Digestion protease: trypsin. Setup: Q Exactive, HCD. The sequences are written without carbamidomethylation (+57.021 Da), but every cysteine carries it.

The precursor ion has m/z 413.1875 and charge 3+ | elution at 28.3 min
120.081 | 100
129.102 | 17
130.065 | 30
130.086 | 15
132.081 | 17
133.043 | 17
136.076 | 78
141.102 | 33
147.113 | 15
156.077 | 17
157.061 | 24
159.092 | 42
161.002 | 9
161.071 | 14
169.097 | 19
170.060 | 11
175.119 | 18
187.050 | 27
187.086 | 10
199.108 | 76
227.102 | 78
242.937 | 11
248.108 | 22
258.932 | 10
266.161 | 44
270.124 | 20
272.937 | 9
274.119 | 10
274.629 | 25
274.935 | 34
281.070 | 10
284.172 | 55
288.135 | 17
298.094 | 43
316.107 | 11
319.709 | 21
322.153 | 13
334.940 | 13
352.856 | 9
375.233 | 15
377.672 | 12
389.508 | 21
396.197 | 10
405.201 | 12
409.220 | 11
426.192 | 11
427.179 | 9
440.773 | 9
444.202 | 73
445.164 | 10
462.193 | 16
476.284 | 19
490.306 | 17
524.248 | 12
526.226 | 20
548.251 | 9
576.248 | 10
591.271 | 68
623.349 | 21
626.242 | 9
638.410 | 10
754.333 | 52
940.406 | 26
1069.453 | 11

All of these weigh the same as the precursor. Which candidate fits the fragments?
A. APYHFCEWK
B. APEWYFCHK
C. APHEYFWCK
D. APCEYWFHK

B (APEWYFCHK).

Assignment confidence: secure
Annotated peaks:
120.081 F immonium
129.102 y1-H2O
130.086 y1-NH3
133.043 C(cam) immonium
136.076 Y immonium
141.102 a2
147.113 y1
159.092 W immonium
169.097 b2
199.108 PE-CO internal
227.102 PE internal
266.161 y2-H2O
284.172 y2
298.094 CH internal
377.672 y5++
389.508 y8+++
426.192 y3-H2O
427.179 y3-NH3
444.202 y3
445.164 FCH internal
462.193 y6-NH3++
526.226 y7-H2O++
576.248 PEWY internal
591.271 y4
754.333 y5
940.406 y6
1069.453 y7